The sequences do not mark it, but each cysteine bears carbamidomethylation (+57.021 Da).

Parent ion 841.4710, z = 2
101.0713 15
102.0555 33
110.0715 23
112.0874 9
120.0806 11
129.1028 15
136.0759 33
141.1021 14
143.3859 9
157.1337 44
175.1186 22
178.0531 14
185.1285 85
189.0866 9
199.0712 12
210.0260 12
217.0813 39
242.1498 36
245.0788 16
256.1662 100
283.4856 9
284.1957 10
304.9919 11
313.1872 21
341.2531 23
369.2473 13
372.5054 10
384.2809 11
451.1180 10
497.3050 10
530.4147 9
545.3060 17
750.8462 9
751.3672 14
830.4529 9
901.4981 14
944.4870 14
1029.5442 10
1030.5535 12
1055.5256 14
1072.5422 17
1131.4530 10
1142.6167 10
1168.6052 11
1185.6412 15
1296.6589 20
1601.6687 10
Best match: ALALQLQNQ[+0.9840]RLQER
Certainty: 0.90
Also possible: ALALQLQNQRLQ[+0.9840]ER 0.05
Modifications: deamidation on Q9; Elemental formula: C71H124N24O23; Precursor mass error: +0.2 ppm; Protein: Sentrin-specific protease 1 (SENP1, Q9P0U3); Protein's organism: Homo sapiens; Neutral mass: 1680.927 Da; Order not fixed by the main ion series: A1-L2, Q9-R10, L11-E13
Identified fragments under the best match:
101.0713 15 immonium Q
102.0555 33 immonium E
110.0715 23 n/a
112.0874 9 immonium R-NH3
120.0806 11 n/a
129.1028 15 n/a
136.0759 33 n/a
141.1021 14 n/a
143.3859 9 n/a
157.1337 44 a2
175.1186 22 y1
178.0531 14 n/a
185.1285 85 b2
189.0866 9 n/a
199.0712 12 n/a
210.0260 12 n/a
217.0813 39 n/a
242.1498 36 int LQ
245.0788 16 n/a
256.1662 100 b3
283.4856 9 n/a
284.1957 10 n/a
304.9919 11 n/a
313.1872 21 int ALQ
341.2531 23 a4
369.2473 13 b4
372.5054 10 n/a
384.2809 11 n/a
451.1180 10 n/a
497.3050 10 b5
530.4147 9 n/a
545.3060 17 y4
750.8462 9 n/a
751.3672 14 n/a
830.4529 9 y6
901.4981 14 n/a
944.4870 14 y7
1029.5442 10 n/a
1030.5535 12 n/a
1055.5256 14 y8-NH3
1072.5422 17 y8
1131.4530 10 n/a
1142.6167 10 n/a
1168.6052 11 y9-NH3
1185.6412 15 y9
1296.6589 20 y10-NH3
1601.6687 10 n/a

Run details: Species: Homo sapiens. Sample details: material: colon tissue; method: LC-MS/MS, Q Exactive HF. Proteins were digested with trypsin. Fragmentation technique: HCD.